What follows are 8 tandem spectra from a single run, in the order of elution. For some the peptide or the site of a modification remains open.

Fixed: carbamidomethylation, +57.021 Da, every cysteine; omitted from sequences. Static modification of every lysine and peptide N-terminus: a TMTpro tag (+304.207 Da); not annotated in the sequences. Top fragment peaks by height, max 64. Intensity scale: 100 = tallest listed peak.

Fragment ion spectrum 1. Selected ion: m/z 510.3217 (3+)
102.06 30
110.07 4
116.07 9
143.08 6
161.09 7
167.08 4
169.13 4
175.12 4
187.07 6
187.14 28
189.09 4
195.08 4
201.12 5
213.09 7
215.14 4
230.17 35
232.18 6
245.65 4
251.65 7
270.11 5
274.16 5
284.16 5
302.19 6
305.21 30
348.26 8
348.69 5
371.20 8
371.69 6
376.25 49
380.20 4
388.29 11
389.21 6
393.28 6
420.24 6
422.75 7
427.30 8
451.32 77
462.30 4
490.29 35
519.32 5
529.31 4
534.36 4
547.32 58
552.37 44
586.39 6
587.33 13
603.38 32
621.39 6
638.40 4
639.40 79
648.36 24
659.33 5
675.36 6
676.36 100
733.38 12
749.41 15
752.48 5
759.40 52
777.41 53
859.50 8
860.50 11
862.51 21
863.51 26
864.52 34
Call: NALIM[Oxidation]LTK via the M+1 peak
Assignment confidence: probable, 95%
Mods: oxidation on M5; Chemical formula: C56[13C]14H124N12[15N]4O18S; Share of listed intensity explained: 21%; Precursor neutral mass: 1527.943 Da (M+1 peak); Order not fixed by the main ion series: N1-A2, I4-L6
Marked peaks: [(451.32, "y1"), (552.37, "y2"), (490.29, "b2"), (603.38, "b3"), (534.36, "y2-H2O"), (462.30, "a2"), (305.21, "tag ion")]

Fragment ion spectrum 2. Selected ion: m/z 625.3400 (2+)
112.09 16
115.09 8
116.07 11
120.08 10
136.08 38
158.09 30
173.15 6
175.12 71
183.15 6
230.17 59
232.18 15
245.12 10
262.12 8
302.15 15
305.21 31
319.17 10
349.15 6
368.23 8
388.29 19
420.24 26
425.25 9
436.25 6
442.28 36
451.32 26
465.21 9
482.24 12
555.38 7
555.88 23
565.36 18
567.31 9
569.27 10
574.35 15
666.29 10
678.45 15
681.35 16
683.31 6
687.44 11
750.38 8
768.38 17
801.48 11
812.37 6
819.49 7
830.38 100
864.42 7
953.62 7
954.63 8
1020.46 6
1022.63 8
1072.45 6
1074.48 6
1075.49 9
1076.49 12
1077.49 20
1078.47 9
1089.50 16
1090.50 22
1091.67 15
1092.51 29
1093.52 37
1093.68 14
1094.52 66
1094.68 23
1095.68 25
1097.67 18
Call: MGANEGPIR via the M+1 peak
Assignment confidence: likely, 70%
Precursor neutral mass: 1248.665 Da (M+1 peak)
Marked peaks: [(175.12, "y1"), (442.28, "y4"), (436.25, "b1"), (864.42, "b6"), (158.09, "y1-NH3"), (368.23, "y3-NH3"), (425.25, "y4-NH3"), (112.09, "Imm-R-NH3"), (305.21, "tag ion")]

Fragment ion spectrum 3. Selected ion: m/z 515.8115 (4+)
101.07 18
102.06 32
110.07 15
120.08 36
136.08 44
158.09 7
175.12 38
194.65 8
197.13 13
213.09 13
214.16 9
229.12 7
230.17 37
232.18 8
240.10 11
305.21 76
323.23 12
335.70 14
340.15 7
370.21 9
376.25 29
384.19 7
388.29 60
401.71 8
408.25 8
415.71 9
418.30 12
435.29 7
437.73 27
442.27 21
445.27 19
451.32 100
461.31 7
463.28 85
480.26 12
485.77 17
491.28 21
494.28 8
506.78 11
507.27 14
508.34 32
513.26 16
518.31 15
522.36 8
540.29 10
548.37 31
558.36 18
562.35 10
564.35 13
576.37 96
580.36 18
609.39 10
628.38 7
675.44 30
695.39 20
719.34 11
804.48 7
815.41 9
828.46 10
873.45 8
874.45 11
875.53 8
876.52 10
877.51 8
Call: ASIVEQKDEK via the M+1 peak
Assignment confidence: confident, 99%
Mods: only the fixed ones; Chemical formula: C72[13C]21H158N16[15N]6O28; Share of listed intensity explained: 47%; Precursor neutral mass: 2059.217 Da (M+1 peak); Order not fixed by the main ion series: none
Marked peaks: [(451.32, "y1"), (580.36, "y2"), (695.39, "y3"), (564.35, "y4²⁺"), (628.38, "y5²⁺"), (376.25, "b1"), (463.28, "b2"), (576.37, "b3"), (675.44, "b4"), (804.48, "b5"), (562.35, "y2-H2O"), (445.27, "b2-H2O"), (558.36, "b3-H2O"), (435.29, "a2"), (548.37, "a3"), (101.07, "Imm-Q"), (102.06, "Imm-E"), (305.21, "tag ion")]

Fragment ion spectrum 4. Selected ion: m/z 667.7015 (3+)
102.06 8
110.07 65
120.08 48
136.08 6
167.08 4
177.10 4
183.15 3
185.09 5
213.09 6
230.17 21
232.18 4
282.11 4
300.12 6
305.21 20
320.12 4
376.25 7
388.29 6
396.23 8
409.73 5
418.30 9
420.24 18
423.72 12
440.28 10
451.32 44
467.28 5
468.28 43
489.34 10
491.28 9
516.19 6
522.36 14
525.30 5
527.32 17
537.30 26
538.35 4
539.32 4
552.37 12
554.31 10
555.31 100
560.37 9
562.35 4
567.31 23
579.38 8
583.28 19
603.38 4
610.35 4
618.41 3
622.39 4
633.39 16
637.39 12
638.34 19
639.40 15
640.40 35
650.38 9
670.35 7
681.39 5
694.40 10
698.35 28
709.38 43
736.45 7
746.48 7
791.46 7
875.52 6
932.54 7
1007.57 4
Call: DAFAHFGDVVDAK via the M+1 peak
Assignment confidence: confident, 99%
Mods: only the fixed ones; Chemical formula: C79[13C]14H140N18[15N]4O26; Share of listed intensity explained: 39%; Precursor neutral mass: 2000.083 Da (M+1 peak); Order not fixed by the main ion series: G7-D8
Marked peaks: [(451.32, "y1"), (522.36, "y2"), (637.39, "y3"), (736.45, "y4"), (1007.57, "y7"), (420.24, "b1"), (491.28, "b2"), (638.34, "b3"), (709.38, "b4"), (423.72, "b5²⁺"), (583.28, "b8²⁺"), (932.54, "y6-H2O"), (610.35, "a3"), (681.39, "a4"), (320.12, "int. FGD"), (110.07, "Imm-H"), (120.08, "Imm-F"), (305.21, "tag ion")]

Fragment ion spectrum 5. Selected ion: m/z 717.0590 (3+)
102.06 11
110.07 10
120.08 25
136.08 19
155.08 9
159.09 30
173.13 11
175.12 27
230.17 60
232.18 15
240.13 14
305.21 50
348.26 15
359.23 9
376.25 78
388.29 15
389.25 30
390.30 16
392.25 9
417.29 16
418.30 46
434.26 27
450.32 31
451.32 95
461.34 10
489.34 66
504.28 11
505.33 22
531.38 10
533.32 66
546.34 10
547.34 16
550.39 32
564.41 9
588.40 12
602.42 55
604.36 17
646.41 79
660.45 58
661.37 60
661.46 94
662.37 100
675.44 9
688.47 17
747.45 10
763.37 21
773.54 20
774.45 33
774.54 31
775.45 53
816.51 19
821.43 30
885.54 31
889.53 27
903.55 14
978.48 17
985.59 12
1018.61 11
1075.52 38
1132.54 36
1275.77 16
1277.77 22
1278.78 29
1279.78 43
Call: EVIAVSIGPSQCVDTLR via the M+1 peak
Assignment confidence: confident, 99%
Mods: only the fixed ones; Chemical formula: C86[13C]7H159N23[15N]2O30S; Share of listed intensity explained: 25%; Precursor neutral mass: 2148.155 Da (M+1 peak); Order not fixed by the main ion series: A4-V5, P9-Q11, C12-V13, T15-L16
Marked peaks: [(175.12, "y1"), (389.25, "y3"), (504.28, "y4"), (763.37, "y6"), (1075.52, "y9"), (1132.54, "y10"), (434.26, "b1"), (533.32, "b2"), (646.41, "b3"), (816.51, "b5"), (903.55, "b6"), (885.54, "b6-H2O"), (505.33, "a2"), (102.06, "Imm-E"), (305.21, "tag ion")]

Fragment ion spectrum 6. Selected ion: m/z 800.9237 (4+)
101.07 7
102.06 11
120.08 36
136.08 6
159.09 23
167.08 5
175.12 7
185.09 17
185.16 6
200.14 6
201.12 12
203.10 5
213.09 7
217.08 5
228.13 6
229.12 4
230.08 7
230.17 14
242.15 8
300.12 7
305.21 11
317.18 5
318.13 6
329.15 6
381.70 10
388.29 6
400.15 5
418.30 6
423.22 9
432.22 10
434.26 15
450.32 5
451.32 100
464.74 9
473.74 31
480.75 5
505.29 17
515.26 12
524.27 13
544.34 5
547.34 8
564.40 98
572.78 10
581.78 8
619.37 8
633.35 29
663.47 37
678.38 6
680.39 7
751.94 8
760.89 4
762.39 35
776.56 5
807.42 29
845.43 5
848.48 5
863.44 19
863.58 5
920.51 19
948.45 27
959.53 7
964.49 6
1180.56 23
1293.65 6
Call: EAQETTTDIQVVNDSTWDSLVLK
Assignment confidence: confident, 99%
Mods: only the fixed ones; Chemical formula: C127[13C]14H228N30[15N]4O49; Share of listed intensity explained: 60%; Precursor neutral mass: 3199.666 Da; Order not fixed by the main ion series: T7-D8, Q10-D18
Marked peaks: [(451.32, "y1"), (564.40, "y2"), (663.47, "y3"), (776.56, "y4"), (863.58, "y5"), (434.26, "b1"), (505.29, "b2"), (633.35, "b3"), (762.39, "b4"), (863.44, "b5"), (964.49, "b6"), (1180.56, "b8"), (1293.65, "b9"), (845.43, "b5-H2O"), (185.09, "int. TT-H2O"), (200.14, "int. QV-CO"), (201.12, "int. SL"), (203.10, "int. TT"), (217.08, "int. TD"), (228.13, "int. QV"), (229.12, "int. DI"), (230.08, "int. ND"), (242.15, "int. IQ"), (300.12, "int. TTD-H2O"), (318.13, "int. TTD"), (329.15, "int. AQE"), (101.07, "Imm-Q"), (102.06, "Imm-E"), (159.09, "Imm-W"), (305.21, "tag ion")]

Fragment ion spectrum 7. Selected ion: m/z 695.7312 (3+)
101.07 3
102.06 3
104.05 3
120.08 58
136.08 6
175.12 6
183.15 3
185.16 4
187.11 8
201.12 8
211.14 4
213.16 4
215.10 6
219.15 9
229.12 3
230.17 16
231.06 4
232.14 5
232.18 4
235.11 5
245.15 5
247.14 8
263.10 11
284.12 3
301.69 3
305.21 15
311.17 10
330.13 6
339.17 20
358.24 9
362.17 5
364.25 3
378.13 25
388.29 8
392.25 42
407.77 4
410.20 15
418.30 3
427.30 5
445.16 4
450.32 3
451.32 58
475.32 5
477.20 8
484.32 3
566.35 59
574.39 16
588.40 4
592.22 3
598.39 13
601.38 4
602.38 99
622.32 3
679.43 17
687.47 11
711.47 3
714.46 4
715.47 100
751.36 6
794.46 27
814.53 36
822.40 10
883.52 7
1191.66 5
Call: SPLIVFDDVDLDK via the M+1 peak
Assignment confidence: possible, 50%
Lower-ranked matches: SPIIVFDDVDIDK via the M+1 peak - possible, 50%
Leucine and isoleucine cannot be told apart here.
Precursor neutral mass: 2084.172 Da (M+1 peak)
Marked peaks, taking the likeliest candidate: [(451.32, "y1"), (566.35, "y2"), (679.43, "y3"), (794.46, "y4"), (392.25, "b1"), (602.38, "b3"), (715.47, "b4"), (814.53, "b5"), (1191.66, "b8"), (364.25, "a1"), (574.39, "a3"), (687.47, "a4"), (183.15, "int. PL-CO"), (185.16, "int. IV-CO"), (187.11, "int. DV-CO"), (201.12, "int. DL-CO"), (211.14, "int. PL"), (213.16, "int. IV"), (215.10, "int. DV"), (219.15, "int. VF-CO"), (229.12, "int. DL"), (231.06, "int. DD"), (235.11, "int. FD-CO"), (247.14, "int. VF"), (263.10, "int. FD"), (330.13, "int. DDV"), (362.17, "int. VFD"), (378.13, "int. FDD"), (445.16, "int. DDVD"), (477.20, "int. VFDD"), (120.08, "Imm-F"), (305.21, "tag ion")]

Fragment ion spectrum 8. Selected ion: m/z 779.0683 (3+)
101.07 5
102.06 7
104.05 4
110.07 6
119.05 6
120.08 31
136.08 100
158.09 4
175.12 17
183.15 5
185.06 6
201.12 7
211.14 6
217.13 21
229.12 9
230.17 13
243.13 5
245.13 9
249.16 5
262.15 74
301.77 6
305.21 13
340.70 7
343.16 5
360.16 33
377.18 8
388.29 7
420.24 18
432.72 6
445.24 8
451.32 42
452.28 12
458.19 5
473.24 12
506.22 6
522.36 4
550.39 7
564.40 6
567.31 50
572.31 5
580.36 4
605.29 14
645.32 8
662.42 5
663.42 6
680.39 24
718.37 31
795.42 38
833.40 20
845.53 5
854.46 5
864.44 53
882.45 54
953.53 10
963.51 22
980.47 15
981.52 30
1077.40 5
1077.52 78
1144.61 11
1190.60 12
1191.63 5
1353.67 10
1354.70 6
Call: DFIDSVYLPFDIVEDSR via the M+1 peak
Assignment confidence: confident, 99%
Mods: only the fixed ones; Chemical formula: C101[13C]7H161N21[15N]2O34; Share of listed intensity explained: 77%; Precursor neutral mass: 2334.183 Da (M+1 peak); Order not fixed by the main ion series: none
Marked peaks: [(175.12, "y1"), (262.15, "y2"), (377.18, "y3"), (506.22, "y4"), (605.29, "y5"), (718.37, "y6"), (833.40, "y7"), (980.47, "y8"), (1077.52, "y9"), (1190.60, "y10"), (1353.67, "y11"), (420.24, "b1"), (567.31, "b2"), (680.39, "b3"), (795.42, "b4"), (882.45, "b5"), (981.52, "b6"), (158.09, "y1-NH3"), (245.13, "y2-NH3"), (360.16, "y3-NH3"), (864.44, "b5-H2O"), (963.51, "b6-H2O"), (953.53, "a6"), (183.15, "int. LP-CO"), (201.12, "int. ID-CO"), (211.14, "int. LP"), (229.12, "int. ID"), (473.24, "int. LPFD"), (572.31, "int. PFDIV"), (102.06, "Imm-E"), (120.08, "Imm-F"), (136.08, "Imm-Y"), (305.21, "tag ion")]

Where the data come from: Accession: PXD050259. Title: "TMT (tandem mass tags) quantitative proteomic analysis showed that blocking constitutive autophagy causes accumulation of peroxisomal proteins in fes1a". This sample is of Arabidopsis thaliana origin. The sample: material: seedlings; medium: MS solid medium. Peptides were produced with trypsin as the protease. The peptide ions were fragmented by HCD; the mass spectrometer was Q Exactive HF.